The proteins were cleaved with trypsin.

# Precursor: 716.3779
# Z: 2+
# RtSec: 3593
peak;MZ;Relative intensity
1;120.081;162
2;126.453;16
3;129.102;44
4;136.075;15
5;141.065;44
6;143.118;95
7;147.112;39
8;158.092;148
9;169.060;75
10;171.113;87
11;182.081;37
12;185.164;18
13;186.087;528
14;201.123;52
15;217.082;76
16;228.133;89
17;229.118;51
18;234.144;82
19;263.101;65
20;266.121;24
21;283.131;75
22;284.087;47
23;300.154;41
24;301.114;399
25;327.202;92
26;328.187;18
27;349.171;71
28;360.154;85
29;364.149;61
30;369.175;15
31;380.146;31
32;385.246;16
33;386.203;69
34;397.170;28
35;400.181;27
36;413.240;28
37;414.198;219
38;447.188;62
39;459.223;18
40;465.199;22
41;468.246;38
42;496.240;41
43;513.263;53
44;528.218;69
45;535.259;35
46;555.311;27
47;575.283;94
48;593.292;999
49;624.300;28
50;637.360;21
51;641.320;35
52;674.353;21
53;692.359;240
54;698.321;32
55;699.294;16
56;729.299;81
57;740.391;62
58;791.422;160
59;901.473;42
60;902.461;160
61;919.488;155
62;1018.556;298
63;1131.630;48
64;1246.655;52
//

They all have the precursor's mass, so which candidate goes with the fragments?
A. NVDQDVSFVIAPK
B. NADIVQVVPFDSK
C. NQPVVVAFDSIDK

B fits best.

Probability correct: 99%
Ions assigned:
147.112 y1+
234.144 y2+
349.171 y3+
496.240 y4+
593.292 y5+
692.359 y6+
791.422 y7+
919.488 y8+
1018.556 y9+
1131.630 y10+
1246.655 y11+
186.087 b2+
301.114 b3+
414.198 b4+
513.263 b5+
641.320 b6+
740.391 b7+
129.102 y1-H2O+
575.283 y5-H2O+
674.353 y6-H2O+
901.473 y8-H2O+
902.461 y8-NH3+
169.060 b2-NH3+
284.087 b3-NH3+
397.170 b4-NH3+
624.300 b6-NH3+
158.092 a2+
386.203 a4+
201.123 int DI-CO
228.133 int VQ
229.118 int DI
263.101 int FD
300.154 int ADI
327.202 int VQV
328.187 int DIV
360.154 int PFD
447.188 int PFDS
459.223 int VPFD
120.081 immonium F